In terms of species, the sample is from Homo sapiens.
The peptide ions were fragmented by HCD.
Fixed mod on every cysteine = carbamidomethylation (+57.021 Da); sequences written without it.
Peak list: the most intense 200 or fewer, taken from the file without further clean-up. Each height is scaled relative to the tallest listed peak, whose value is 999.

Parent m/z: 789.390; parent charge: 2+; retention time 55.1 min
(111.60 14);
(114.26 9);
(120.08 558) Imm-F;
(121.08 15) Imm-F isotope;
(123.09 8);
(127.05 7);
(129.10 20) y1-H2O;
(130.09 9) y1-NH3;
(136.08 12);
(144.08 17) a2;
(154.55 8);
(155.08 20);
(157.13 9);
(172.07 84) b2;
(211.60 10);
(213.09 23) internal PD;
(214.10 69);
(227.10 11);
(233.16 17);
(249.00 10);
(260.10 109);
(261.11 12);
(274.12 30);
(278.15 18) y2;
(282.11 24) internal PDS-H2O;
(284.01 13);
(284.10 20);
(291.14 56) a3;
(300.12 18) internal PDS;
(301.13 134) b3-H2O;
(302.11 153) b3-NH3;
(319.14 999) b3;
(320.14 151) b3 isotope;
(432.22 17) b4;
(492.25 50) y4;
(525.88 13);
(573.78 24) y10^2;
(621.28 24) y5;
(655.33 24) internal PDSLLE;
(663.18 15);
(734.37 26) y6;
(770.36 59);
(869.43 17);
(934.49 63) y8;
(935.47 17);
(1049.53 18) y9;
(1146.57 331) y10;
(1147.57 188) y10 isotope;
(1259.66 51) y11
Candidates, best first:
* NGFIPDSLLEDVMK [fairly high]
Formula: C70H112N16O23S
Bonds covered: 9 of 13
Protein: Ubiquitin carboxyl-terminal hydrolase MINDY-3 (MINDY3, Q9H8M7)
Protein's organism: Homo sapiens
Order taken from the database: N1-G2, S7-L8, D11-V12, M13-K14